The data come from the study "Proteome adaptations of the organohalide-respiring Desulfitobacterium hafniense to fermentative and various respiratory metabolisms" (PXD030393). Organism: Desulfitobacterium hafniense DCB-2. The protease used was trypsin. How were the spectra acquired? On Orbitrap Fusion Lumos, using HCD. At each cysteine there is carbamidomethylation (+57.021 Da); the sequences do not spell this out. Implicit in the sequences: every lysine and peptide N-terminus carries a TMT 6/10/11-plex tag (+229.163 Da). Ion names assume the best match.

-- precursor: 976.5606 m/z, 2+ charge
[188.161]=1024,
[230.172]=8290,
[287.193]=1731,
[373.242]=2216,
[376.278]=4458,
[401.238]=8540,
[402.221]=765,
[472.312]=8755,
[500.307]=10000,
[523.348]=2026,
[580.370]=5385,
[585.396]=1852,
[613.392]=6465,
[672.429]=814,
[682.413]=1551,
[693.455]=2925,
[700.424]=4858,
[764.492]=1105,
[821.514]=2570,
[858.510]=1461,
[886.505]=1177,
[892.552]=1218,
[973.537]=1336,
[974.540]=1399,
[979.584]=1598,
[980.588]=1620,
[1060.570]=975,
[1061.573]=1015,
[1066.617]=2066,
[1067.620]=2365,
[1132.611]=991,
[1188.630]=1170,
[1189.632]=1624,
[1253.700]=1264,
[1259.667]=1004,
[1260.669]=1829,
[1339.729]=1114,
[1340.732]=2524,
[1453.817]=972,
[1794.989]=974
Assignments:
- 376.278: y1
- 523.348: y2
- 580.370: y3
- 693.455: y4
- 764.492: y5
- 821.514: y6
- 892.552: y7
- 979.584: y8
- 1066.617: y9
- 1339.729: y11
- 287.193: b1
- 401.238: b2
- 500.307: b3
- 613.392: b4
- 700.424: b5
- 886.505: b6
- 973.537: b7
- 1060.570: b8
- 1188.630: b10
- 1259.667: b11
- 682.413: b5-H2O
- 373.242: a2
- 472.312: a3
- 585.396: a4
- 672.429: a5
- 858.510: a6
- 230.172: intact tag
- 974.540: b7 iso1
- 980.588: y8 iso1
- 1061.573: b8 iso1
- 1067.620: y9 iso1
- 1189.632: b10 iso1
Likeliest peptide: GNVISWSSAGALGFK
Estimated probability: 99%
Also possible: none close
Formula: C84[13C]8H144N20[15N]2O24
Theoretical neutral mass: 1951.0933 Da
From protein: Small ribosomal subunit protein uS11 (rpsK, B8G1Z2)
Position in protein: 39-53
Protein's organism: Desulfitobacterium hafniense
Precursor neutral mass: 1951.107 Da
Residues the ladder does not order: none